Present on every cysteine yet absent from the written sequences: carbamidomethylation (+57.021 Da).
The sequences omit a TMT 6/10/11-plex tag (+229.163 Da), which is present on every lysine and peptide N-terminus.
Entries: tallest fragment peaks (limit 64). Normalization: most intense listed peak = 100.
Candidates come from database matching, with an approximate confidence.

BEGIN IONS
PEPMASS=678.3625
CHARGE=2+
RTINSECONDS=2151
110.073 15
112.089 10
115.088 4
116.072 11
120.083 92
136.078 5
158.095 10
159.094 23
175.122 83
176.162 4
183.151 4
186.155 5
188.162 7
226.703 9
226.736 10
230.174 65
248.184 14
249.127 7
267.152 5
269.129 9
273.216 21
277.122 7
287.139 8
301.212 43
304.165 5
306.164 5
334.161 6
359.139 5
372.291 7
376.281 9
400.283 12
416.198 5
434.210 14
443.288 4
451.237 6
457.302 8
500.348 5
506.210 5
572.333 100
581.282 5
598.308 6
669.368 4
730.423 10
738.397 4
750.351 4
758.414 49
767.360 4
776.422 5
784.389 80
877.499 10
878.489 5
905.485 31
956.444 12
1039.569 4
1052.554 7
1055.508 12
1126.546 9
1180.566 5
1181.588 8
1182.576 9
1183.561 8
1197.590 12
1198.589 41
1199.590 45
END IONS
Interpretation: AVGDWFFER
Posterior probability: 99%
Molecular formula: C62[13C]4H91N14[15N]O16
Theoretical neutral mass: 1354.6873 Da
Bond coverage: 8 of 8
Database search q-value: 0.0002
Residues whose order the peaks leave open: none
Matched peaks:
572.33 b4
120.08 immonium F
175.12 y1
784.39 y5
230.17 tag ion
758.41 b5
301.21 b1
905.49 b6
159.09 immonium W
273.22 a1
434.21 y3-NH3
400.28 b2
956.44 y7
1055.51 y8
730.42 a5
877.50 a6
158.10 y1-NH3
112.09 immonium R-NH3
1182.58 b8 isotope
287.14 y2-NH3
1183.56 b8 2nd isotope
1181.59 b8
457.30 b3
277.12 internal FE
372.29 a2
249.13 internal FE-CO
1052.55 b7
334.16 internal WF
451.24 y3
598.31 y4
304.17 y2
581.28 y4-NH3
306.16 internal WF-CO
878.49 a6 isotope
506.21 internal GDWF
359.14 internal GDW
767.36 y5-NH3

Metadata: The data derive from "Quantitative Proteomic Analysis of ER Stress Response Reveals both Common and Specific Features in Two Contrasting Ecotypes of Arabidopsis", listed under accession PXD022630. Material from Arabidopsis thaliana was analysed. Conditions of this sample: material: whole seedlings. The protease here was trypsin. Run on Q Exactive, fragmented with HCD.